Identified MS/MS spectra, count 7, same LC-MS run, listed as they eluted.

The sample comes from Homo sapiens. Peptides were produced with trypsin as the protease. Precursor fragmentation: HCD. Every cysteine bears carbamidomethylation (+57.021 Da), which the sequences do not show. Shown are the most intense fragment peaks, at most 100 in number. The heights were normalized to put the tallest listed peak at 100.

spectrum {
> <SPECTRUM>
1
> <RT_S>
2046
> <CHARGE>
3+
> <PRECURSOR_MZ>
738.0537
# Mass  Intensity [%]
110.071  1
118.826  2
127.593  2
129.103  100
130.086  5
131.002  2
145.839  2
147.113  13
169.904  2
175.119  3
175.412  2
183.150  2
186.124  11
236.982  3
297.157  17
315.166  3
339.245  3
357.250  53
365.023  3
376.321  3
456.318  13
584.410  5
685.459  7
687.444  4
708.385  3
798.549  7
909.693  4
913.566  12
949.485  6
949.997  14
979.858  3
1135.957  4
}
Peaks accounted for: y1 (147.113); y3 (357.250); y4 (456.318); y5 (584.410); y6 (685.459); y7 (798.549); y8 (913.566); y19^2 (949.485); b3 (315.166); y1-18 (129.103); y1-17 (130.086); b3-18 (297.157); int(GK) (186.124)
Rank 1: EGKPGGTVESGNGEDLTKVPLK
Confidence: strong
Could also be: none
Modified residues: none
Precursor mass error: +0.4 ppm
Residues whose order the peaks leave open: E1-K3, P4-E14, P20-L21

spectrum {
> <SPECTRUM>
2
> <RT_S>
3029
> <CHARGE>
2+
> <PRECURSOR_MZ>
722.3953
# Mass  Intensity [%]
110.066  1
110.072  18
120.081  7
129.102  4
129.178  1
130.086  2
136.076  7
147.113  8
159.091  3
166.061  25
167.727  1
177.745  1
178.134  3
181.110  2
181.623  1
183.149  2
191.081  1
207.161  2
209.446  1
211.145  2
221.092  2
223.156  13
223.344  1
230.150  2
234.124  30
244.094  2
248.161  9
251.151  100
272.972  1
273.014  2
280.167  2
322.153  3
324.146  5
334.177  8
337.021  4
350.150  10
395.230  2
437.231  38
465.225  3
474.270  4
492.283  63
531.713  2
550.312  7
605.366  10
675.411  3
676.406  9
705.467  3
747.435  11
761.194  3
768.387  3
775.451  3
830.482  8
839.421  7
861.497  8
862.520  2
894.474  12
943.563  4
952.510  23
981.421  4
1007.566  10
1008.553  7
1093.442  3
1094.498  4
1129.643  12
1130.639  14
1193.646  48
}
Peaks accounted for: y1 (147.113); y2 (248.161); y3 (395.230); y4 (492.283); y5 (605.366); y6 (676.406); y7 (747.435); y8 (894.474); y9 (1007.566); y10 (1193.646); b2 (251.151); b3 (437.231); b4 (550.312); b6 (768.387); b7 (839.421); b8 (952.510); y1-18 (129.102); y1-17 (130.086); y2-18 (230.150); y4-18 (474.270); y8-64 (830.482); y9-64 (943.563); y10-64 (1129.643); a2 (223.156); int(LP-28) (183.149); int(LP) (211.145); int(HW) (324.146); imm(H) (110.072); imm(F) (120.081); imm(W) (159.091); y10-64 iso1 (1130.639)
Rank 1: IHWLM[Oxidation]AALPFTK
Confidence: very strong
Could also be: none
Modified residues: oxidation on M5
Precursor mass error: +1.1 ppm
Residues whose order the peaks leave open: I1-H2

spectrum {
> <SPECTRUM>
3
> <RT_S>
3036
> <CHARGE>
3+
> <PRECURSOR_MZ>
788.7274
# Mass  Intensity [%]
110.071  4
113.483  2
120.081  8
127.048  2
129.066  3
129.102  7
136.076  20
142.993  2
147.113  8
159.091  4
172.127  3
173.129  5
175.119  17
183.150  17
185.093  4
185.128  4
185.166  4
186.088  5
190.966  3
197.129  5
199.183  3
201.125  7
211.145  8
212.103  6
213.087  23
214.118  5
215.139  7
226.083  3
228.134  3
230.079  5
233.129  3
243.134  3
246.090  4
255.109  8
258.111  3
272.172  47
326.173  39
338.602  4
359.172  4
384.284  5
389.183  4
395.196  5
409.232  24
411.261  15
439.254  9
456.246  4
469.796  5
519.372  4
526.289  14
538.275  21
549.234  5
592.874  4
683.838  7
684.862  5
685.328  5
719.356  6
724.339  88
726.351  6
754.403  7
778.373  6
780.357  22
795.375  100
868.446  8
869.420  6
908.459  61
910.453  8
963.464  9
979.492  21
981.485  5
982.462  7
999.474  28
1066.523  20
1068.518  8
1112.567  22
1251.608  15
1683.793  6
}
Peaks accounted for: y1 (175.119); y2 (272.172); y3 (409.232); y4 (538.275); y6 (724.339); y7 (795.375); y8 (908.459); y9 (979.492); y10 (1066.523); y12 (1251.608); b2 (211.145); b3 (326.173); b4 (439.254); b5 (526.289); b7 (754.403); b8 (868.446); b9 (999.474); b10 (1112.567); y7-18^2 (389.183); y17-18^2 (910.453); y20-17^2 (1068.518); b9-18 (981.485); b9-17 (982.462); a2 (183.150); a4 (411.261); int(AG) (129.066); int(LS-28) (173.129); int(PD-28) (185.093); int(AI) (185.128); int(GQ) (186.088); int(LS) (201.125); int(PD) (213.087); int(DN) (230.079); int(NM) (246.090); imm(H) (110.071)
Rank 1: LPDLSLDNMIGQSAIAGEEHPR as its M+1 isotope
Confidence: strong
Could also be: none
Modified residues: none
Residues whose order the peaks leave open: L1-P2, L6-D7, G11-Q12, G17-E18

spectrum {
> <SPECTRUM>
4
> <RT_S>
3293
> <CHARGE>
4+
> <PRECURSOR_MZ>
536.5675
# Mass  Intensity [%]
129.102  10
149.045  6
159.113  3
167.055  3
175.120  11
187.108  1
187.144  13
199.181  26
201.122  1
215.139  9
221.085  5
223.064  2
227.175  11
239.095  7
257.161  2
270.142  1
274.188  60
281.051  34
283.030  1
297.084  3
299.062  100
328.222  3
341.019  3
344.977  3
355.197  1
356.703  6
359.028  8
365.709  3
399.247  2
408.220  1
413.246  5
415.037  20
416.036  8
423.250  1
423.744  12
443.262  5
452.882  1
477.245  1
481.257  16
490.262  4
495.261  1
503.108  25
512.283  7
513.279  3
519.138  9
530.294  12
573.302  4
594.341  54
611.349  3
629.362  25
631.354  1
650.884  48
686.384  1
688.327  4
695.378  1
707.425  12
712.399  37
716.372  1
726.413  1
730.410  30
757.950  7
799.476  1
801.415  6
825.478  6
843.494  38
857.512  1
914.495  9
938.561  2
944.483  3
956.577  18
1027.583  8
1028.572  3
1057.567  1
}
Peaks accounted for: y1 (175.120); y2 (274.188); y4 (490.262); y7^2 (423.744); y8^2 (481.257); y10^2 (594.341); y11^2 (650.884); y12^2 (707.425); y13^2 (757.950); b2 (257.161); b4 (443.262); b5 (530.294); b6 (629.362); b7 (730.410); b7^2 (365.709); b8 (843.494); b9 (956.577); y6-17 (716.372); y8-17 (944.483); y9-17 (1057.567); b5-18 (512.283); b6-18 (611.349); b7-18 (712.399); b7-18^2 (356.703); b8-18 (825.478); b8-18^2 (413.246); b9-18 (938.561); int(SV-28) (159.113); int(SV) (187.108); int(TL-28) (187.144); int(LL-28) (199.181); int(VT) (201.122); int(TL) (215.139); int(LL) (227.175); int(TLL) (328.222)
Rank 1: KQSVSVTLLILDISRSEVR
Confidence: very strong
Could also be: none
Modified residues: none
Precursor mass error: +1.7 ppm
Residues whose order the peaks leave open: K1-Q2, S3-V4, I13-R15, S16-E17

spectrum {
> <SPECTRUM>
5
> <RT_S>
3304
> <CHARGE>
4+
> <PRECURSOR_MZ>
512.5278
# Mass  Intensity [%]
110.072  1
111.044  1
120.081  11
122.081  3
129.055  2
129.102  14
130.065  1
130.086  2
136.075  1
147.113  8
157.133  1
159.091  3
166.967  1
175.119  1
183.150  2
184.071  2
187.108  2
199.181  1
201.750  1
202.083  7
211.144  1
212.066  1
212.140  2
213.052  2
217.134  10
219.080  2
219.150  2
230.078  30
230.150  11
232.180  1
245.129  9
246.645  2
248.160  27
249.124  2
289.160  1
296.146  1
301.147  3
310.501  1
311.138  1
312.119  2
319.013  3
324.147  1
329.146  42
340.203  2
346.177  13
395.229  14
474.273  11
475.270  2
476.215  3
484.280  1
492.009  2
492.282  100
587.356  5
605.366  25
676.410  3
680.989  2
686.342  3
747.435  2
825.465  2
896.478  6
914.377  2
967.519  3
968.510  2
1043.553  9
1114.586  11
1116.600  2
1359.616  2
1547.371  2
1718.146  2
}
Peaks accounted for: y1 (147.113); y2 (248.160); y3 (395.229); y4 (492.282); y4^2 (246.645); y5 (605.366); y6 (676.410); y7 (747.435); b2 (230.078); b3 (329.146); b4 (476.215); b11^2 (686.342); y1-18 (129.102); y1-17 (130.086); y2-18 (230.150); y4-18 (474.273); y5-18 (587.356); b2-18 (212.066); b2-17 (213.052); b3-18 (311.138); b3-17 (312.119); a2 (202.083); a3 (301.147); int(LP-28) (183.150); int(LP) (211.144); int(PF-28) (217.134); int(M[Oxidation]A) (219.080); int(PF) (245.129); int(FT) (249.124); int(HW) (324.147); int(PFT) (346.177); imm(H) (110.072); imm(F) (120.081); imm(W) (159.091)
Rank 1: NDVFKIHWLM[Oxidation]AALPFTK
Confidence: very strong
Could also be: none
Modified residues: oxidation on M10
Precursor mass error: +2.9 ppm
Residues whose order the peaks leave open: N1-D2, K5-M10

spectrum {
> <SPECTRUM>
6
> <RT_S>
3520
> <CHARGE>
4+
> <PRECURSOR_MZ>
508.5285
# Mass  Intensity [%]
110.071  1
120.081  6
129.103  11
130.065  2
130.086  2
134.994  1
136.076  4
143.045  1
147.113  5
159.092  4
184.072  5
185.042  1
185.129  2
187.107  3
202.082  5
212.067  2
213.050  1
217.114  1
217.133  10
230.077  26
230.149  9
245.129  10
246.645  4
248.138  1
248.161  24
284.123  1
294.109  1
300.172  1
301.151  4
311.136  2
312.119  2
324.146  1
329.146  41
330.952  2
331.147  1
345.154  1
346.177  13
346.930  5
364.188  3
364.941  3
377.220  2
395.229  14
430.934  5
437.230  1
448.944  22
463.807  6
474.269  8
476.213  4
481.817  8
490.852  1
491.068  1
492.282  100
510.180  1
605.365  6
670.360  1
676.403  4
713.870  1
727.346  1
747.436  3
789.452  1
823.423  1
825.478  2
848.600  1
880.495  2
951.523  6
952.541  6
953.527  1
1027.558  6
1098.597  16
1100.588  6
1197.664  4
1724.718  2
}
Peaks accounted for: y1 (147.113); y2 (248.161); y3 (395.229); y4 (492.282); y4^2 (246.645); y5 (605.365); y6 (676.403); y7 (747.436); b2 (230.077); b3 (329.146); b4 (476.213); b12^2 (713.870); y1-18 (129.103); y1-17 (130.086); y2-18 (230.149); y3-18 (377.220); y4-18 (474.269); b2-18 (212.067); b2-17 (213.050); b3-18 (311.136); b3-17 (312.119); a2 (202.082); a3 (301.151); int(AL) (185.129); int(PF-28) (217.133); int(PF) (245.129); int(WL) (300.172); int(HW) (324.146); int(PFT) (346.177); int(IHW) (437.230); imm(H) (110.071); imm(F) (120.081); imm(W) (159.092)
Rank 1: NDVFKIHWLMAALPFTK
Confidence: very strong
Could also be: none
Modified residues: none
Precursor mass error: +1.8 ppm
Residues whose order the peaks leave open: N1-D2, K5-M10

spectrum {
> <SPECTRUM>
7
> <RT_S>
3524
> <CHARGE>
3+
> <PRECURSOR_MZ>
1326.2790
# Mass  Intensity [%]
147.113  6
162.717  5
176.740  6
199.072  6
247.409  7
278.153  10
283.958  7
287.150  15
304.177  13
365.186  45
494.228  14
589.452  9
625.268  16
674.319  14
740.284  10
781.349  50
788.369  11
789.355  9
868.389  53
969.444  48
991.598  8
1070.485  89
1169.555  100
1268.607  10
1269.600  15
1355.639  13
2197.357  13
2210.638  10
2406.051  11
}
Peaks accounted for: y1 (147.113); y2 (278.153); y3 (365.186); y4 (494.228); y5 (625.268); y8 (868.389); y9 (969.444); y10 (1070.485); y11 (1169.555); b2 (304.177); b6 (674.319); b7 (788.369); b2-17 (287.150)
Rank 1: FRPASDNPYLQLSQEEEDLEMESVVTTSGVMESMK
Confidence: strong
Could also be: none
Modified residues: none
Precursor mass error: +2.2 ppm
Residues whose order the peaks leave open: F1-R2, P3-D6, P8-V24, S28-V30